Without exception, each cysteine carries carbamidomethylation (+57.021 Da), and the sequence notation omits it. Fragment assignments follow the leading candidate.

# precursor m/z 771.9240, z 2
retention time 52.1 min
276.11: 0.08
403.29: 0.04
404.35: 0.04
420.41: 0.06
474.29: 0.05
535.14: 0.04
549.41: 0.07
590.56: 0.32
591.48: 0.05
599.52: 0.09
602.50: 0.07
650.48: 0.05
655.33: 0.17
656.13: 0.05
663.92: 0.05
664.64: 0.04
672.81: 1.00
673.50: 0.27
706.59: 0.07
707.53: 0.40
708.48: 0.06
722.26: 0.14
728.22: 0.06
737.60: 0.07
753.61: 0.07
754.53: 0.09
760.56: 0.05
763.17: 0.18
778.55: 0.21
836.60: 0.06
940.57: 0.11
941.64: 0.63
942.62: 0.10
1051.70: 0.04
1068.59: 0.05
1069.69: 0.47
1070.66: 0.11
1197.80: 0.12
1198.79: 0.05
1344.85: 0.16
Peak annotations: 403.29 is y3-NH3, 420.41 is y3, 474.29 is b4, 549.41 is y4, 590.56 is y10-H2O²⁺, 599.52 is y10²⁺, 602.50 is b5, 650.48 is y5, 663.92 is y11-H2O²⁺, 672.81 is y11²⁺, 707.53 is y6, 708.48 is y6 13C, 737.60 is a6, 760.56 is y7-H2O, 763.17 is prec-H2O²⁺, 778.55 is y7, 836.60 is b7, 941.64 is y8, 942.62 is y8 13C, 1051.70 is y9-H2O, 1069.69 is y9, 1070.66 is y9 13C, 1197.80 is y10, 1198.79 is y10 13C, 1344.85 is y11
Top hit: VVFQQYAGTEVK[+8.0142]R[+10.0083]
Confidence in the match: very high
Molecular formula: C57[13C]12H109N13[15N]6O20 | Error: +0.9 ppm | Intensity explained: 77% | Backbone bonds with an ion: 9 of 12 | Protein's organism: Staphylococcus aureus

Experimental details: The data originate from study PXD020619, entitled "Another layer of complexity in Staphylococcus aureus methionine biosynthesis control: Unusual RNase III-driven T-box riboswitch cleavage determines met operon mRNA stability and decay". The sample under study is from Staphylococcus aureus subsp. aureus str. Newman. Protease used: trypsin. Fragmentation was carried out by CID. The fragment scans are low resolution (about ±0.5 m/z).